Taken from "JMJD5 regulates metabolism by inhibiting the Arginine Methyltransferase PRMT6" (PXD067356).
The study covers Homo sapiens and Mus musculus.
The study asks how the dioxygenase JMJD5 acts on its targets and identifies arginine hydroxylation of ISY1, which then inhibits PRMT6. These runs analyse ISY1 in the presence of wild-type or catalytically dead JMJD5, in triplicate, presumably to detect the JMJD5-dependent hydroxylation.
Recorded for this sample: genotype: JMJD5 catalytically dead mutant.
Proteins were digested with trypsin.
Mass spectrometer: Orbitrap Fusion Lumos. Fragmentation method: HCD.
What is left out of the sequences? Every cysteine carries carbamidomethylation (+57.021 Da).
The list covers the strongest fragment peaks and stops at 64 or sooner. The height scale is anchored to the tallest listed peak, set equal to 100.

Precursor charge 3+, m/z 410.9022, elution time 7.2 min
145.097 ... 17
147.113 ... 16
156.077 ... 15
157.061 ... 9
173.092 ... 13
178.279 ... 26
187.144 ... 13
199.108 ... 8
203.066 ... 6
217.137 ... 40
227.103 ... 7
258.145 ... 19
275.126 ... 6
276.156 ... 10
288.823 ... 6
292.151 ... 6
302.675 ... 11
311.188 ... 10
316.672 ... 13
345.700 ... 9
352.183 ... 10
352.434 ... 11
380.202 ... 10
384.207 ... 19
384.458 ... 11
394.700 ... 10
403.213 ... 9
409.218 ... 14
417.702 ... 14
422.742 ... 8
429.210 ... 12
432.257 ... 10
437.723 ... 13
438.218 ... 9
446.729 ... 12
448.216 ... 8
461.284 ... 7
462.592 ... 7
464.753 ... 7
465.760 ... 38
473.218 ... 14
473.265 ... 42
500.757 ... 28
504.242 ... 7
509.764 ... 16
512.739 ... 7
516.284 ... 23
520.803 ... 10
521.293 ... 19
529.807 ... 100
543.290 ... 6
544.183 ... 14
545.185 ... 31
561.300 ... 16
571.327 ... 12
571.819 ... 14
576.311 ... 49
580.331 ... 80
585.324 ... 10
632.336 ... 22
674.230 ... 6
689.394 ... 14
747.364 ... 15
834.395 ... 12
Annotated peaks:
  147.113 y1
  422.742 y7++
  473.265 y8++
  529.807 y9++
  580.331 y10++
  173.092 b2
  464.753 y8-NH3++
  520.803 y9-H2O++
  521.293 y9-NH3++
  571.327 y10-H2O++
  571.819 y10-NH3++
  145.097 a2
Hits:
1. ATLTARNREAK (98%)
PTMs: none
Calculated monoisotopic mass: 1229.6840 Da
Precursor mass error: +0.6 ppm
Explained intensity: 32%
Backbone bonds with an ion: 5 of 10
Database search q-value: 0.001
Measured neutral mass: 1229.685 Da